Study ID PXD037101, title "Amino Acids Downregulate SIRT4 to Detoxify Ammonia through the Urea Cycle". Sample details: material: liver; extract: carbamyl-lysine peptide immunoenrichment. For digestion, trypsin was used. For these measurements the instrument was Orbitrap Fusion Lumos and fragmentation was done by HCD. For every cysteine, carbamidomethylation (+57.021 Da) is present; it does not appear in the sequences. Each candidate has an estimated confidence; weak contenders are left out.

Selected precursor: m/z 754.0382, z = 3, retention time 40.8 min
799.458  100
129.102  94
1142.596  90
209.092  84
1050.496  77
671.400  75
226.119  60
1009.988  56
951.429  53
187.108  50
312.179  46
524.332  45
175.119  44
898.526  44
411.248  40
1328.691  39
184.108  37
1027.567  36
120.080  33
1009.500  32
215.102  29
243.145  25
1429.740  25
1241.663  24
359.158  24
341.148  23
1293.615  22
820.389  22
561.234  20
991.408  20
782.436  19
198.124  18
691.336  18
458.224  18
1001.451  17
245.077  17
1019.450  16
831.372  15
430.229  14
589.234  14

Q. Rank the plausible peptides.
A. NKPDN[Deamidated]GGFTSVDEVQFLVHR (highly likely)

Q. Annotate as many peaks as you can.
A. y1 = 175.119, y2 = 312.179, y3 = 411.248, y4 = 524.332, y5 = 671.400, y6 = 799.458, y7 = 898.526, y8 = 1027.567, y9 = 1142.596, y10 = 1241.663, y11 = 1328.691, y12 = 1429.740, y18 2+ = 1009.500, b2 = 243.145, b8 = 831.372, b10 = 1019.450, y6-NH3 = 782.436, b2-NH3 = 226.119, SV internal = 187.108, VD internal = 215.102, DE internal = 245.077, Imm-F = 120.080

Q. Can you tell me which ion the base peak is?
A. The peak at m/z 799.458 is assigned to y6, which represents the last 6 residues (QFLVHR), charge 1+.